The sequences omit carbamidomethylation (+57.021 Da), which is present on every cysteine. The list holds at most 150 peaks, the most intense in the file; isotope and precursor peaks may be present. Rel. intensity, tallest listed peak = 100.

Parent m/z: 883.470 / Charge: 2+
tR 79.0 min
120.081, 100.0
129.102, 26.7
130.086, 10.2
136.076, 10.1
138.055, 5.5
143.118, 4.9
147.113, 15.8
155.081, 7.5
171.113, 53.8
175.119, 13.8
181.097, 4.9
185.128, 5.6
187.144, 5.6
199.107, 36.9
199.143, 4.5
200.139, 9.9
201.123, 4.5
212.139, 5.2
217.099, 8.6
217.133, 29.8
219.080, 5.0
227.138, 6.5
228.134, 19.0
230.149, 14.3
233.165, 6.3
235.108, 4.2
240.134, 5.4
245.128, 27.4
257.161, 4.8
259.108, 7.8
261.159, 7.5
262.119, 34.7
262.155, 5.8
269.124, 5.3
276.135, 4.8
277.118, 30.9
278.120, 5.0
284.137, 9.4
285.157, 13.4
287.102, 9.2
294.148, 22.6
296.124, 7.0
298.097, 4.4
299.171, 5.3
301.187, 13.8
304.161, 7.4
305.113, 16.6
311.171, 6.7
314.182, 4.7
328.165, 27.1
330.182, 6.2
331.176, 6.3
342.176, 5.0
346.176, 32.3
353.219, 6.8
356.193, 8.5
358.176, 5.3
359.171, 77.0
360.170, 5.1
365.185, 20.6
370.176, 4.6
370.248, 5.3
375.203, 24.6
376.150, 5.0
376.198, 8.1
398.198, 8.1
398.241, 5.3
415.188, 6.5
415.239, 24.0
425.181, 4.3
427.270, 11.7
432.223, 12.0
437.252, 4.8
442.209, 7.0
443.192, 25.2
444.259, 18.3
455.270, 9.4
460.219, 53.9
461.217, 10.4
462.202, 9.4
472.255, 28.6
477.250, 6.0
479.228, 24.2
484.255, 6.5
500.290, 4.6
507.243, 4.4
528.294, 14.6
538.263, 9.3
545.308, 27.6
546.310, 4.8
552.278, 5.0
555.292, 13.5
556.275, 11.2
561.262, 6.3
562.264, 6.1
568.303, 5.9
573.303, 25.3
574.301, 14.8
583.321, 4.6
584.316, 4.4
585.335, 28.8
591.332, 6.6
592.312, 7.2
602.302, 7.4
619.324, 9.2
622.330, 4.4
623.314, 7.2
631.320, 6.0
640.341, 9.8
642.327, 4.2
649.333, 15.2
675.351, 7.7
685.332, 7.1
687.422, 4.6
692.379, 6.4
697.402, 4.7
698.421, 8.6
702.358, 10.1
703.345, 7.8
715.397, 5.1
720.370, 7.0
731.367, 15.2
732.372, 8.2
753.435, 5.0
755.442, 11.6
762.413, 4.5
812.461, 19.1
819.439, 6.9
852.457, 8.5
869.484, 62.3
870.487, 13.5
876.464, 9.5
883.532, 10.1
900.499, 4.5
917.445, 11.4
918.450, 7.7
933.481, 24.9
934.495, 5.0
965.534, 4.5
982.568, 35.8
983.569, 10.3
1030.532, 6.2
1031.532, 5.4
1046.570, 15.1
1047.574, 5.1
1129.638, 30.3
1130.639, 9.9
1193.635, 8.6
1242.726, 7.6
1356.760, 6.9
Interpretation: TPFNLFLGGGLGLNAM[+15.9949]K (firm, 99%)
Mods: oxidation on M16
Molecular formula: C81H128N20O22S
Theoretical neutral mass: 1764.9233 Da
Backbone bonds with an ion: 15 of 16
Protein's organism: Treponema denticola
Order taken from the database: T1-P2
Peak labels: imm F 120.081, y(1)-H2O 129.102, y(1)-NH3 130.086, y(1) 147.113, a(2) 171.113, b(2)-H2O 181.097, b(2) 199.107, internal-LGG 228.134, y(2)-CH4SO 230.149, y(2)-H2O 276.135, y(2)-NH3 277.118, y(2)-NH3 isotope 278.120, internal-GLN 285.157, y(2) 294.148, internal-LNA 299.171, y(3)-CH4SO 301.187, b(3)-H2O 328.165, b(3) 346.176, internal-GLNA 356.193, internal-PFN 359.171, y(3) 365.185, internal-FNL 375.203, internal-LGLN 398.241, a(4) 432.223, b(4)-H2O 442.209, b(4)-NH3 443.192, b(4) 460.219, y(4)-H2O 461.217, y(4)-NH3 462.202, internal-PFNL 472.255, y(4) 479.228, a(5) 545.308, a(5) isotope 546.310, b(5)-H2O 555.292, b(5)-NH3 556.275, b(5) 573.303, b(5) isotope 574.301, y(6)-CH4SO 585.335, y(5) 592.312, internal-PFNLF 619.324, y(6) 649.333, a(6) 692.379, y(7)-CH4SO 698.421, b(6)-H2O 702.358, b(6)-NH3 703.345, b(6) 720.370, y(8)-CH4SO 755.442, y(7) 762.413, y(9)-CH4SO 812.461, y(8) 819.439, y(10)-CH4SO 869.484, y(10)-CH4SO isotope 870.487, y(9) 876.464, y(10) 933.481, y(11)-CH4SO 982.568, y(11)-CH4SO isotope 983.569, y(11) 1046.570, y(11) isotope 1047.574, y(12)-CH4SO 1129.638, y(12)-CH4SO isotope 1130.639, y(12) 1193.635, y(13)-CH4SO 1242.726, y(14)-CH4SO 1356.760

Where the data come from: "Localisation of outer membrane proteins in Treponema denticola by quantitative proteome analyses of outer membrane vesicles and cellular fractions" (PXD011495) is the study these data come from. The sample originates from Treponema denticola ATCC 35405. Sample details: strain: ATCC 35405. Enzymatic digestion was performed using trypsin. These spectra were measured on Q Exactive.